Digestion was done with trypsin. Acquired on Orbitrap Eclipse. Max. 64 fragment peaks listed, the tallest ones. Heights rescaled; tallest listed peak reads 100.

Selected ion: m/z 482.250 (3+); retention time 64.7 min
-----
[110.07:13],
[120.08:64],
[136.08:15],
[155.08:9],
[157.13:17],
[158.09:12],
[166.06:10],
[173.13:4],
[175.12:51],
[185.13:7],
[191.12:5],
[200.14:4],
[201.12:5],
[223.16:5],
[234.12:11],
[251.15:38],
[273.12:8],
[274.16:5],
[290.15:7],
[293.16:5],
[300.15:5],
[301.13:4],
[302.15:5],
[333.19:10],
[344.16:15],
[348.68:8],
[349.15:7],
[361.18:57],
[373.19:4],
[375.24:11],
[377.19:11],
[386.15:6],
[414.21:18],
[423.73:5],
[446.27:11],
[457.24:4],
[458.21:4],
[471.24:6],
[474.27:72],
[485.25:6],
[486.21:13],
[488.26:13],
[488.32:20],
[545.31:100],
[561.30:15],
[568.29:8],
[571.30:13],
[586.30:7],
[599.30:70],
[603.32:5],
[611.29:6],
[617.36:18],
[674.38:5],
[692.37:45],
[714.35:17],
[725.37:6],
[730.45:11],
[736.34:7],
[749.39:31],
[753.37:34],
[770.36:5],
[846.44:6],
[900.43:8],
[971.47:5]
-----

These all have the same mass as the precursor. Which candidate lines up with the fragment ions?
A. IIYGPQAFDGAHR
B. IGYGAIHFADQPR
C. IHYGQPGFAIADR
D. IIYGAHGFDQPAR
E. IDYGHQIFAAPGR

C, i.e. IHYGQPGFAIADR.

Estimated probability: 99%
Peaks accounted for: [(175.12, "y1"), (290.15, "y2"), (361.18, "y3"), (474.27, "y4"), (545.31, "y5"), (692.37, "y6"), (749.39, "y7"), (846.44, "y8"), (423.73, "y8²⁺"), (251.15, "b2"), (414.21, "b3"), (471.24, "b4"), (599.30, "b5"), (300.15, "b5²⁺"), (348.68, "b6²⁺"), (753.37, "b7"), (377.19, "b7²⁺"), (900.43, "b8"), (971.47, "b9"), (158.09, "y1-NH3"), (273.12, "y2-NH3"), (344.16, "y3-NH3"), (457.24, "y4-NH3"), (736.34, "b7-NH3"), (223.16, "a2"), (571.30, "a5"), (725.37, "a7"), (155.08, "int PG"), (157.13, "int AI-CO"), (185.13, "int AI"), (301.13, "int HY"), (302.15, "int PGF"), (349.15, "int YGQ"), (373.19, "int PGFA"), (486.21, "int HYGQ"), (110.07, "H immonium"), (120.08, "F immonium"), (136.08, "Y immonium")]
Apparently also in the isolation window: VRDGGTQLELSIR (3+), giving y3 375.24, b5 485.25, y4 488.32, b6 586.30, y5 617.36, b7 714.35, y6 730.45